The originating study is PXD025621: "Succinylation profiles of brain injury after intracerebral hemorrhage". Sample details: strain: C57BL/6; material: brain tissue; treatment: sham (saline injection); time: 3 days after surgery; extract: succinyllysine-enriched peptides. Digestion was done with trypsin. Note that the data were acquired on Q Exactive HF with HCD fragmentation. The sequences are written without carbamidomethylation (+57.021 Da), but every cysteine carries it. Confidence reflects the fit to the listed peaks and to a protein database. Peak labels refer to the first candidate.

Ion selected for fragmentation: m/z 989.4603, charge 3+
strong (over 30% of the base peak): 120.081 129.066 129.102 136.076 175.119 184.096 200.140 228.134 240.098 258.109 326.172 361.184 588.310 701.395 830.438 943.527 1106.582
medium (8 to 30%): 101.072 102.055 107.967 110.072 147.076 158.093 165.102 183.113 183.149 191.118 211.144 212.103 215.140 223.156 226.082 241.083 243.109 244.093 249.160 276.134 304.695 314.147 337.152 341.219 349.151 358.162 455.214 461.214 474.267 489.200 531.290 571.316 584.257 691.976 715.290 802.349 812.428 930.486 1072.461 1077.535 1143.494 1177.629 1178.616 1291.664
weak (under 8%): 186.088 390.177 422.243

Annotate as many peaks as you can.
120.081 Imm-F
588.310 y6
136.076 Imm-Y
943.527 y9
830.438 y8
701.395 y7
228.134 int. LGG
1106.582 y10
258.109 b2
326.172 int. PLD
361.184 y3
240.098 b2-H2O
175.119 y1
183.149 int. PL-CO
584.257 int. PLDEE
531.290 y5
455.214 int. PLDE
1291.664 y12
341.219 int. LGGL
243.109 int. QN
276.134 int. FQ
102.055 a1
1177.629 y11
101.072 Imm-Q
211.144 int. PL
314.147 int. QNA
474.267 y4
358.162 int. K[Succinyl]E
337.152 b3-H2O
812.428 y8-H2O
241.083 b2-NH3
349.151 int. NAY
158.093 y1-NH3
461.214 int. AFQN
489.200 int. EMK[Succinyl]
390.177 int. FQN
186.088 int. NA

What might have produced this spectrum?
EQPLDEEMK[Succinyl]EAFQNAYLELGGLGER
Conf.: secure, 99%

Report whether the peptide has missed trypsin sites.
No.

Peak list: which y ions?
y1, y3, y4, y5, y6, y7, y8, y9, y10, y11 and y12.

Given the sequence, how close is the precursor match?
Compared with the calculated m/z (989.4623), the error amounts to -2.0 ppm.

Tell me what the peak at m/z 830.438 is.
You are looking at y8 at m/z 830.438, which corresponds to the last 8 residues (ELGGLGER), charge 1+.